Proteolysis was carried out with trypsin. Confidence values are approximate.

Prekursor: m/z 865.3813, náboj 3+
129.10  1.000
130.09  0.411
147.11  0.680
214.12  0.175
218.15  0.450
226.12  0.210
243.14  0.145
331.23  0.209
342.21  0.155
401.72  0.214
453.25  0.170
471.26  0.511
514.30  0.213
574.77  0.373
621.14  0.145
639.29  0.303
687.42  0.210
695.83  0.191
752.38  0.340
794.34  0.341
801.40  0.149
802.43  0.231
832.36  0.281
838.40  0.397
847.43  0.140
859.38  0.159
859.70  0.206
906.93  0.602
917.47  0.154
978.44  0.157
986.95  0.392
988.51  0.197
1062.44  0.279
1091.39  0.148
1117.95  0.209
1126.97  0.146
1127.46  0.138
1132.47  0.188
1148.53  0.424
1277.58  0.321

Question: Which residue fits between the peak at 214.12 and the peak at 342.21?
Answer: The interval measures 128.09 and matches lysine (K), residue mass 128.09.

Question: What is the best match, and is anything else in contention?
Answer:
- VNKEC[+47.9847]C[+57.0215]HGDLLEC[+57.0215]ADDRAELAK (0.90)

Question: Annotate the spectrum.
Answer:
  129.10 y1-18
  130.09 y1-17
  147.11 y1
  214.12 b2
  218.15 y2
  243.14 int(NK)
  331.23 y3
  342.21 b3
  401.72 y7^2
  453.25 b4-18
  471.26 b4
  574.77 y10^2
  639.29 y11^2
  687.42 y6
  695.83 y12^2
  752.38 y13^2
  794.34 y20^3
  802.43 y7
  832.36 y21^3
  838.40 y15^2
  859.38 prec-18^3
  859.70 prec-17^3
  906.93 y16^2
  917.47 y8
  978.44 y17-17^2
  986.95 y17^2
  988.51 y9
  1062.44 y18^2
  1091.39 b9
  1117.95 y19-18^2
  1126.97 y19^2
  1148.53 y10
  1277.58 y11